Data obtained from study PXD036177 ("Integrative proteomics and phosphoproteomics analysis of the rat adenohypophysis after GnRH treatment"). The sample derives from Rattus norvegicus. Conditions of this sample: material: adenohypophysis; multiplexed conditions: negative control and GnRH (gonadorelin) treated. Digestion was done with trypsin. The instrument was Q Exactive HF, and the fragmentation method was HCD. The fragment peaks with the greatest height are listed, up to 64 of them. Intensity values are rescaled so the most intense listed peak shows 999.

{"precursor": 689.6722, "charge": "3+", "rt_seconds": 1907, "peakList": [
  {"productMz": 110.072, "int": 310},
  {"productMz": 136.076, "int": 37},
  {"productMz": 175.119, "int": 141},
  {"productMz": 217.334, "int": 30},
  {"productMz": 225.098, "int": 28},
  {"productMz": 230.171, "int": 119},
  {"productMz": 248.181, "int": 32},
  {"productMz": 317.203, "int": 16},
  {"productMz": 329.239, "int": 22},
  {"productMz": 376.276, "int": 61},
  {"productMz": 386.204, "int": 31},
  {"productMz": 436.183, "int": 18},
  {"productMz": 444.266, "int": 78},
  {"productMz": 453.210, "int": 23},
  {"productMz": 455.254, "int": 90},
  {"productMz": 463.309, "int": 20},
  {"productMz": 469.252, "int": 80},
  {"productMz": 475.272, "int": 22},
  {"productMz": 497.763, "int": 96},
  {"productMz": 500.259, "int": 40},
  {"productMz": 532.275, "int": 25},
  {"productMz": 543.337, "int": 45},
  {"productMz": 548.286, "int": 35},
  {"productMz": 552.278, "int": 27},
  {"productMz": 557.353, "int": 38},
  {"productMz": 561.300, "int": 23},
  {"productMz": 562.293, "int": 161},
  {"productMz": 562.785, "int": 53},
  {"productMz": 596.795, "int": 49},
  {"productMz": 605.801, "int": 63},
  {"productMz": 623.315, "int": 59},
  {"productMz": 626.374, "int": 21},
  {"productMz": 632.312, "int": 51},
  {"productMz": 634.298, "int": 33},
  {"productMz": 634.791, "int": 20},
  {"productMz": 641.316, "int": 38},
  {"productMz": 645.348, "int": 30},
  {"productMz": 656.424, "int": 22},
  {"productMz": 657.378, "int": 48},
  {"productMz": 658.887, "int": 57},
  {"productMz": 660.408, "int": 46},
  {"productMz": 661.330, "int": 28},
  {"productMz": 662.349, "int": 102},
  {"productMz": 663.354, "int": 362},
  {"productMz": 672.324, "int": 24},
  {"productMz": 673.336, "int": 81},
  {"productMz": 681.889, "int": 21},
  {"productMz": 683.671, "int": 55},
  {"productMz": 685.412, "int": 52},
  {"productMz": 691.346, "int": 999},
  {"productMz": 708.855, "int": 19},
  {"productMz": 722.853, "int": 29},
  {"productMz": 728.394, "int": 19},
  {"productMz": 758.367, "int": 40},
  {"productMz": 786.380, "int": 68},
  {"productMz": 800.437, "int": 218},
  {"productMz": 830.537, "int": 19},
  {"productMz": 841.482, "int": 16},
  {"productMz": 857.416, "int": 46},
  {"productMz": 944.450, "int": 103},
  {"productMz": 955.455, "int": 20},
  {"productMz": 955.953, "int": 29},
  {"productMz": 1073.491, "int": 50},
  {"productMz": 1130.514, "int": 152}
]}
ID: [TMT6plex]-VDLQDHGESAYAVYDR
Reliability: high, 99%
Modified residues: a TMT 6/10/11-plex tag on the N-terminus
Elemental formula: C87[13C]4H136N23[15N]O31
Theoretical neutral mass: 2065.9908 Da
Explained intensity: 43%
Bond coverage: 14 of 15
Observed mass: 2065.995 Da
Marked peaks: immonium H (110.072) | b5 (800.437) | y10 (1130.514) | y1 (175.119) | whole tag (230.171) | y8 (944.450) | b7++ (497.763) | b6++ (469.252) | b2 (444.266) | y6 (786.380) | b9++ (605.801) | y5 (623.315) | precursor-H2O+++ (683.671) | b4 (685.412) | b10-H2O++ (632.312) | y9 (1073.491) | b9-H2O++ (596.795) | y7 (857.416) | b12++ (758.367) | b3 (557.353) | b10++ (641.316) | immonium Y (136.076) | b11++ (722.853) | y4 (552.278) | y3 (453.210) | b1 (329.239) | y3-NH3 (436.183)